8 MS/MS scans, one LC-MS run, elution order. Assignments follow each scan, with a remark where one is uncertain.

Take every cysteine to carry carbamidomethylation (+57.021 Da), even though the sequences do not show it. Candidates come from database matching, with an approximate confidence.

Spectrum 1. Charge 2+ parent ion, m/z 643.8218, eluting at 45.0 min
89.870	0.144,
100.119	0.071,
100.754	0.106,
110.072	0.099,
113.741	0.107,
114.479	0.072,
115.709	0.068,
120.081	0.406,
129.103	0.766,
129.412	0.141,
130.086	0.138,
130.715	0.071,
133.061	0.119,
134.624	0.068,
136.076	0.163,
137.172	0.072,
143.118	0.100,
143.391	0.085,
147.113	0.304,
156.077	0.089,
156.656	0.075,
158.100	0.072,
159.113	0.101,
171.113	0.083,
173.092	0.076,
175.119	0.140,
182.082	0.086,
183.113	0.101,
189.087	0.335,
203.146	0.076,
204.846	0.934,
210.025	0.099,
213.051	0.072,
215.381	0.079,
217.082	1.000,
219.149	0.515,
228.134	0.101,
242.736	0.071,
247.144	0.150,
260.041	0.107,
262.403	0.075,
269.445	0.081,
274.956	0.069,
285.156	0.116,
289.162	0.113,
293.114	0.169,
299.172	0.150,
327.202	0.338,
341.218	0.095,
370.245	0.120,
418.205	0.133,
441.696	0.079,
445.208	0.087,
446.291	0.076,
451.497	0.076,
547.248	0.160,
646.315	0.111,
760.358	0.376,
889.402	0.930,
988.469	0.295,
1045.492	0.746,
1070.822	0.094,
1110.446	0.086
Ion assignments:
* 175.119 = y1
* 289.162 = y2
* 418.205 = y3
* 547.248 = y4
* 646.315 = y5
* 760.358 = y6
* 889.402 = y7
* 445.208 = y7^2
* 988.469 = y8
* 1045.492 = y9
* 299.172 = b4
* 228.134 = int(GIG)
* 327.202 = int(GIGV)
Proposed peptide: AGIGVENVEENR [0.99]

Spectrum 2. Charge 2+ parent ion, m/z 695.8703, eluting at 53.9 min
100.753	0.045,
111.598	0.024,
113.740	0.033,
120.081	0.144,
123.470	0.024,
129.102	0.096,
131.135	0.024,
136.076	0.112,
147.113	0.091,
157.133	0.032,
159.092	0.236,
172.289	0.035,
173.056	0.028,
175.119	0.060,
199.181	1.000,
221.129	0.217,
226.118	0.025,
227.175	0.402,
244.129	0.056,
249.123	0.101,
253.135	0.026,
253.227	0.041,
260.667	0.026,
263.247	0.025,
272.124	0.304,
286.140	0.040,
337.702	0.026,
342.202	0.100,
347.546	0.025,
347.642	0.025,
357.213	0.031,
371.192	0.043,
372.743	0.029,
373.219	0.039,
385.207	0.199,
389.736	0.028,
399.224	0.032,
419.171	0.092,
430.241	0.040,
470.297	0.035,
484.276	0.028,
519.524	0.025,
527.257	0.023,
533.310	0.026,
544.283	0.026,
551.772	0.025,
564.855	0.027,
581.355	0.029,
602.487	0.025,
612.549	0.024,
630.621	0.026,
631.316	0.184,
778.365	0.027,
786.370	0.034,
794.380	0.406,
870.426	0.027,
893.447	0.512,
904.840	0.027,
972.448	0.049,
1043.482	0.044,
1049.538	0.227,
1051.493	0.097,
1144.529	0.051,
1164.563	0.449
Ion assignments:
* 175.119 = y1
* 373.219 = y3
* 430.241 = y4
* 544.283 = y5
* 631.316 = y6
* 794.380 = y7
* 893.447 = y8
* 1049.538 = y10
* 1164.563 = y11
* 227.175 = b2
* 342.202 = b3
* 399.224 = b4
* 527.257 = y5-NH3
* 199.181 = a2
* 173.056 = int(DG)
* 272.124 = int(DGV)
* 286.140 = int(IDG)
* 371.192 = int(DGVV)
* 385.207 = int(IDGV)
* 136.076 = Y immonium
Proposed peptide: LIDGVVYSNGPTR [0.75]

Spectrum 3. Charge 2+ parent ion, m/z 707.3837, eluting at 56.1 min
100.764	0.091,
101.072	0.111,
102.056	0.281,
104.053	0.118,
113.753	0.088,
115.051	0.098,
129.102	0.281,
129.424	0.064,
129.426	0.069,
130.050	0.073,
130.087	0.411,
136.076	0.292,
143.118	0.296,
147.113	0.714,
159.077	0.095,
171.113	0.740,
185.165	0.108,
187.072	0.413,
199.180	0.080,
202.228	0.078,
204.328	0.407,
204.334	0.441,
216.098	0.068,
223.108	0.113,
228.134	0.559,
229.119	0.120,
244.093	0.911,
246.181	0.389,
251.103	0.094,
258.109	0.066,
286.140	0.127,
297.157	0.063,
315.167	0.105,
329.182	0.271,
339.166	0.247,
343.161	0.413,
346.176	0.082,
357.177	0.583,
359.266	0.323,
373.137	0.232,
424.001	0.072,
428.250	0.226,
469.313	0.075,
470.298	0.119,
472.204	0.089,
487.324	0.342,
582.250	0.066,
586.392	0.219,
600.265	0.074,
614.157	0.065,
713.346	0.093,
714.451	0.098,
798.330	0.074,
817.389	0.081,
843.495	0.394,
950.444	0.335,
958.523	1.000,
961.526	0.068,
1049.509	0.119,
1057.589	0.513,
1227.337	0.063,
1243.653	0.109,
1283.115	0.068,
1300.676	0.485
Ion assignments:
* 147.113 = y1
* 246.181 = y2
* 359.266 = y3
* 487.324 = y4
* 586.392 = y5
* 714.451 = y6
* 843.495 = y7
* 958.523 = y8
* 1057.589 = y9
* 1243.653 = y11
* 1300.676 = y12
* 171.113 = b2
* 228.134 = b3
* 357.177 = b4
* 129.102 = y1-H2O
* 130.087 = y1-NH3
* 469.313 = y4-H2O
* 470.298 = y4-NH3
* 339.166 = b4-H2O
* 143.118 = a2
* 329.182 = a4
* 115.051 = int(GG)
* 159.077 = int(GE-CO)
* 187.072 = int(GE)
* 229.119 = int(EV)
* 244.093 = int(GGE)
* 258.109 = int(EQ)
* 286.140 = int(GEV)
* 343.161 = int(GGEV)
* 373.137 = int(DEQ)
* 472.204 = int(VDEQ)
* 101.072 = Q immonium
* 102.056 = E immonium
Proposed peptide: IGGEVDEQVQLVK [0.75]

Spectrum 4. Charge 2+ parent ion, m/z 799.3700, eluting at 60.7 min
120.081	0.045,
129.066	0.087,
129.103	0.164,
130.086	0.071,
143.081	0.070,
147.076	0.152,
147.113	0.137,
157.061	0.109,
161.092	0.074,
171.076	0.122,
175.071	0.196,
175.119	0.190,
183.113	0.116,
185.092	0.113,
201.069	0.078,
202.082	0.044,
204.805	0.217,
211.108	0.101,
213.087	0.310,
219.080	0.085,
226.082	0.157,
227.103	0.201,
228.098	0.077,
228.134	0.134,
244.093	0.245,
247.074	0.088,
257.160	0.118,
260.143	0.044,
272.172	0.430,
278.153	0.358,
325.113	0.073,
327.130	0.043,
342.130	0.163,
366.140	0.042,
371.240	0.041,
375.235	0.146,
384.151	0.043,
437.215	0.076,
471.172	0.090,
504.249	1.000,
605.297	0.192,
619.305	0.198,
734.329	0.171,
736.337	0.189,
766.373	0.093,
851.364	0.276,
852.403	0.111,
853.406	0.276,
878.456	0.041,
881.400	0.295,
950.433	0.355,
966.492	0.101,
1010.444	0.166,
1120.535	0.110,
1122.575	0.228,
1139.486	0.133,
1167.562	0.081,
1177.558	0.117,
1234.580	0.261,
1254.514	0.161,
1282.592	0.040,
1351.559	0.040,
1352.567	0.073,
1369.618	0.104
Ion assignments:
* 147.113 = y1
* 278.153 = y2
* 504.249 = y4
* 605.297 = y5
* 736.337 = y6
* 851.364 = y7
* 950.433 = y8
* 1120.535 = y10
* 1177.558 = y11
* 1234.580 = y12
* 175.071 = b2
* 129.103 = y1-H2O
* 130.086 = y1-NH3
* 260.143 = y2-H2O
* 157.061 = b2-H2O
* 244.093 = b3-H2O
* 147.076 = a2
* 228.134 = int(GGL)
Proposed peptide: SSSTGGGLVDMTPEMK as its M+1 isotope [0.99]

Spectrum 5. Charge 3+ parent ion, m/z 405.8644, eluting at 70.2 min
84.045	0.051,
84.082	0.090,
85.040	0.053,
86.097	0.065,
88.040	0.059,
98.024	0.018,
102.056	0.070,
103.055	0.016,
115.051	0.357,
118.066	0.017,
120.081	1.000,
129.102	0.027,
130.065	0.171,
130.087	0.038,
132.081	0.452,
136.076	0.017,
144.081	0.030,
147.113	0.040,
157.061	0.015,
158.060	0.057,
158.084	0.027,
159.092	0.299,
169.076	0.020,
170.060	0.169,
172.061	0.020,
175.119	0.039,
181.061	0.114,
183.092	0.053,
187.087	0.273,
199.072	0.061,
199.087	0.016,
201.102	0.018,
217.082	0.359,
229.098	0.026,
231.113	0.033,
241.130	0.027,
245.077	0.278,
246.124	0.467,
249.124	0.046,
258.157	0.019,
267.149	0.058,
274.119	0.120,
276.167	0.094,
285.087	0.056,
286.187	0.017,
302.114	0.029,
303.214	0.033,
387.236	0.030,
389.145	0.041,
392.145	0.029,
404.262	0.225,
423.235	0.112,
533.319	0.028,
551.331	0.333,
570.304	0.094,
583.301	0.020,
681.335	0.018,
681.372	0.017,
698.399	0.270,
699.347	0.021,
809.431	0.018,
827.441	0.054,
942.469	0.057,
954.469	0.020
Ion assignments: nothing assigned
Proposed peptide: not identified

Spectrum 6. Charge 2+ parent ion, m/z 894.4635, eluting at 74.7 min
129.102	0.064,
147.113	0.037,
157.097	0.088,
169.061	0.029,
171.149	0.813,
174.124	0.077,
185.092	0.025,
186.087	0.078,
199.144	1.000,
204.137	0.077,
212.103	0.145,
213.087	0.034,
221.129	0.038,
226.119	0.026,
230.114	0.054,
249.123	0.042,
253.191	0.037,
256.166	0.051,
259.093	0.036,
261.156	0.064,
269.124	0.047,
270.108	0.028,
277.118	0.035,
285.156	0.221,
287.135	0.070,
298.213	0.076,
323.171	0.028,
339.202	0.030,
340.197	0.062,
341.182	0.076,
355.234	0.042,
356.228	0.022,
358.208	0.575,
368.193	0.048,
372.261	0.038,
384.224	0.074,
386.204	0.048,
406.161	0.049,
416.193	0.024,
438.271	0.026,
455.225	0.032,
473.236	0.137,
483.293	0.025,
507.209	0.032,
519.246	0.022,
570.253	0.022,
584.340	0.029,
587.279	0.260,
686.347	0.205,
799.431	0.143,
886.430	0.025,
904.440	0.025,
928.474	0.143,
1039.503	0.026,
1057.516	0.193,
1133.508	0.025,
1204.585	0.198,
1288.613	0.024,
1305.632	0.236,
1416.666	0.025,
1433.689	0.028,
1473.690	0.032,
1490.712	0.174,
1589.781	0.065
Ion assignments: nothing assigned
Proposed peptide: unassigned

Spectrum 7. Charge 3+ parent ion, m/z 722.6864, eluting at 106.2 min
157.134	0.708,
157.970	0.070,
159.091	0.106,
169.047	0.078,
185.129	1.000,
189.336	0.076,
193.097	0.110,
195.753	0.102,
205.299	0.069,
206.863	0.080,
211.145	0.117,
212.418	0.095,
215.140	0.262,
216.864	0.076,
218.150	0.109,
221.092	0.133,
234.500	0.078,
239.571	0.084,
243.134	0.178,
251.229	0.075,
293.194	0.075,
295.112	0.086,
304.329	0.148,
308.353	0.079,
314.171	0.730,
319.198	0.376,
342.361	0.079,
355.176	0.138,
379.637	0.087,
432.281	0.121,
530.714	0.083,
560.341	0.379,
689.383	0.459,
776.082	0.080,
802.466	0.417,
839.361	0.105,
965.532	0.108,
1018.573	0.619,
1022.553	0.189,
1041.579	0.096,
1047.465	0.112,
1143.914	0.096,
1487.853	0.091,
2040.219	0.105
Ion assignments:
* 218.150 = y2
* 319.198 = y3
* 432.281 = y4
* 560.341 = y6
* 689.383 = y7
* 802.466 = y8
* 965.532 = y9
* 1022.553 = y10
* 839.361 = b7
Proposed peptide: YSDQTIMYAAGYLEGALTAK [0.85]

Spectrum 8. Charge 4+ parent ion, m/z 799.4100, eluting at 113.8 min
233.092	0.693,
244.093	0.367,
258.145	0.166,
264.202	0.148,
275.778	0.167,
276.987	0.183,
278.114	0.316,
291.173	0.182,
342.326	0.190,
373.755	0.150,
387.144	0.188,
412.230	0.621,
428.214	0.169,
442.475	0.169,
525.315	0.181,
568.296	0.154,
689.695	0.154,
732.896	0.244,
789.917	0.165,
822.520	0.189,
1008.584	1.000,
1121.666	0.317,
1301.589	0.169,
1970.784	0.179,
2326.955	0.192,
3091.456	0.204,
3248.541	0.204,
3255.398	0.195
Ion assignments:
* 412.230 = y3
* 525.315 = y4
* 822.520 = y7
* 1008.584 = y9
* 1121.666 = y10
* 278.114 = b2
* 258.145 = y2-NH3
* 428.214 = int(LDQA)
Proposed peptide: YNEDVNGFRDSLAYLDQALGEALLLHQK as its M+2 isotope [0.55]

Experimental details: Cleaved with trypsin. Spectra were acquired on Q Exactive.